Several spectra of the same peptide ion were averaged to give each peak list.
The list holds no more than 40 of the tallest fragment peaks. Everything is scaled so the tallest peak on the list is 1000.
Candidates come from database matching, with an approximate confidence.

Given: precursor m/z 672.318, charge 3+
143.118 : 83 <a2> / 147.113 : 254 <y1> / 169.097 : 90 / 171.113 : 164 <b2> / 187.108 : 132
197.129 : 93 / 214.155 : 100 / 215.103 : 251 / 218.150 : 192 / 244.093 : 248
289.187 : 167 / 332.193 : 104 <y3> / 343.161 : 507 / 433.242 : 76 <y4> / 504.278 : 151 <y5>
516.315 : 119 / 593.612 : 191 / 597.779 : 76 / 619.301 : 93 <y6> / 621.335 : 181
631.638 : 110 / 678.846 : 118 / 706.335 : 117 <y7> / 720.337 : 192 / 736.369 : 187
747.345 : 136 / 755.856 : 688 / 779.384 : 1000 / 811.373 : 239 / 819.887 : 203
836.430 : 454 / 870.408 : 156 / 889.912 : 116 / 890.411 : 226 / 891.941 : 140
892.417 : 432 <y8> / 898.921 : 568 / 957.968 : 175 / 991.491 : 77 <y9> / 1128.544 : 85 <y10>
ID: LGTQANNM[Carbamidomethyl]HVWSDATGQK
Reliability: moderate
Next best: [Carbamidomethyl]-LGTQANNMHVWSDATGQK - very low; LGTQANNMH[Carbamidomethyl]VWSDATGQK - very low
The doubt is over which residue is modified.

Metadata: The sample material stems from Escherichia coli. Fragmentation mode: HCD.